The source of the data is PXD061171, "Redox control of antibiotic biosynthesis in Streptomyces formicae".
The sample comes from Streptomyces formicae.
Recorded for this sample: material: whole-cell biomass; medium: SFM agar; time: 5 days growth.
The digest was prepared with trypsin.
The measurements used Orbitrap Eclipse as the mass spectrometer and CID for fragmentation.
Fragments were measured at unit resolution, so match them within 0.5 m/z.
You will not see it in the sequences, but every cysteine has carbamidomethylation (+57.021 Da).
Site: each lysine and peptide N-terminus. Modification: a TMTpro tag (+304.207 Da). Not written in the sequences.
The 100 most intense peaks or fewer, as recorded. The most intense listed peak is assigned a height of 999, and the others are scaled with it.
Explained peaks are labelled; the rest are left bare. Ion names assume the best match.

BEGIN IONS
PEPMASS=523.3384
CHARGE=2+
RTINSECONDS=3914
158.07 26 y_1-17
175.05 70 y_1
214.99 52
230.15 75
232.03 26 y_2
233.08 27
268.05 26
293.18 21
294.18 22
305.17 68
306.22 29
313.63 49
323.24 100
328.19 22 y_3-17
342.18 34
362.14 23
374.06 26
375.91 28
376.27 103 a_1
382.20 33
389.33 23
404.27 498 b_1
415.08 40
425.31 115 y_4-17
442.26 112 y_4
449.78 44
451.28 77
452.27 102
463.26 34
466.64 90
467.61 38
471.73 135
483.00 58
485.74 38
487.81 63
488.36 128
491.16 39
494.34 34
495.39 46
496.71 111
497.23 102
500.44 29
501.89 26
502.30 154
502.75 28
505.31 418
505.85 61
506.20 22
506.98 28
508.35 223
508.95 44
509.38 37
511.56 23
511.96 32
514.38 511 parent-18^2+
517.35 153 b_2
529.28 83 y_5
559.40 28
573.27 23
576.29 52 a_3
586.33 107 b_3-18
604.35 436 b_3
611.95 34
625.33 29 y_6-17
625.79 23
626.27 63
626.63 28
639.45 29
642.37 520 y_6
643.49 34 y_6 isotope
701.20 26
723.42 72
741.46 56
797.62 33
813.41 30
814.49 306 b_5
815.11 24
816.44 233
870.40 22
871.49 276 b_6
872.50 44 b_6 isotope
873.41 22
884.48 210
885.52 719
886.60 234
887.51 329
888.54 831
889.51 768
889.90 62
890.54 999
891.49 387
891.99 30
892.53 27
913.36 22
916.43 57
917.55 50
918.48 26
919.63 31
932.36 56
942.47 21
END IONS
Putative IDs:
1) VLSPLGR 99%
Mods: only the fixed ones
Formula: C41[13C]7H85N11[15N]2O12
Monoisotopic mass: 1044.6616 Da
Explained intensity: 29%
Backbone bonds with an ion: 5 of 6
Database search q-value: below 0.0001
Protein: histidine kinase (KY5_5992, A0A291QGS2)
Position in protein: 143-149
Protein's organism: Streptomyces formicae
Order not fixed by the main ion series: P4-L5